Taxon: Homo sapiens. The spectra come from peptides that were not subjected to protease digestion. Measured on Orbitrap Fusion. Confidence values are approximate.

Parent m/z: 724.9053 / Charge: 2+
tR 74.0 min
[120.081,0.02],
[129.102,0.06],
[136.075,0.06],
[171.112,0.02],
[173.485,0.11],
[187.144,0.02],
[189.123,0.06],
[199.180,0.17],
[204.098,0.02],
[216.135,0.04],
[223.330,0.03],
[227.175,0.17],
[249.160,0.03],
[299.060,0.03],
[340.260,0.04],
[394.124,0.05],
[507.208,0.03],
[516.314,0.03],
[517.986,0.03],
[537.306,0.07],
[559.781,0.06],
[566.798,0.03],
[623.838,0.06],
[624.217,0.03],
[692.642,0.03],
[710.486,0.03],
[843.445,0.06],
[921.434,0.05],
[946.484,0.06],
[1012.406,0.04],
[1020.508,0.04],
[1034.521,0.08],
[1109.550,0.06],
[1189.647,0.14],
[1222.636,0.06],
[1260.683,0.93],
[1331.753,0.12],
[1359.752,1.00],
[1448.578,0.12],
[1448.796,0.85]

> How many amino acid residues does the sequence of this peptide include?
It has 13 residues.

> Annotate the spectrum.
189.123 = y2; 516.314 = y5; 946.484 = y9; 1109.550 = y10; 1222.636 = y11; 227.175 = b2; 340.260 = b3; 1189.647 = b10; 1260.683 = b11; 1359.752 = b12; 171.112 = y2-H2O; 199.180 = a2; 1331.753 = a12; 1448.796 = precursor; 216.135 = SK internal; 394.124 = YDD internal; 507.208 = IYDD internal; 136.075 = imm. Y

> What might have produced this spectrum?
LIIYDDLSKQAVA
Estimated confidence: 99%